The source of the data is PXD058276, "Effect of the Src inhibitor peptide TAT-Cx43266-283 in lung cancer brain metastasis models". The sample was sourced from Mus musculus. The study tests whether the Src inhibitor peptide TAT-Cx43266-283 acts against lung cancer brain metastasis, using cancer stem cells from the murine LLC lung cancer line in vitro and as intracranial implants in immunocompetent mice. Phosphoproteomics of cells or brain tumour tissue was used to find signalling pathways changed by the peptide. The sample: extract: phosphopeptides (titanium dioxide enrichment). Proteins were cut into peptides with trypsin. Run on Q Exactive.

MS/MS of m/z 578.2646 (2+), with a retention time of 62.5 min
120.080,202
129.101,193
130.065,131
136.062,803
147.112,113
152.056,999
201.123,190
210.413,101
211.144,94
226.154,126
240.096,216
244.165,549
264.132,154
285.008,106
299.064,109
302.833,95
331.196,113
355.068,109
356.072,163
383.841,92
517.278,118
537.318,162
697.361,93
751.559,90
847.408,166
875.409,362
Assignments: 147.112 [y1 +K] | 244.165 [y2 +P] | 331.196 [y3 +S] | 517.278 [y4 +W] | 211.144 [b2 +LP] | 129.101 [y1-H2O] | 226.154 [y2-H2O] | 847.408 [y7-H3PO4] | 120.080 [imm(F)]
Best candidate: LPS[+79.9663]FNWSPK
Certainty: firm, 98%
Competing matches: nothing close
Modifications: phosphorylation on S3 | Molecular formula: C52H75N12O16P | Share of listed intensity explained: 30% | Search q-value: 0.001 | Protein: AHNAK nucleoprotein 2 (Ahnak2, A0A7N9VR94) | Protein positions: 2700-2708 | Organism: Mus musculus | Precursor neutral mass: 1154.515 Da | Residues whose order the peaks leave open: L1-P2, S3-N5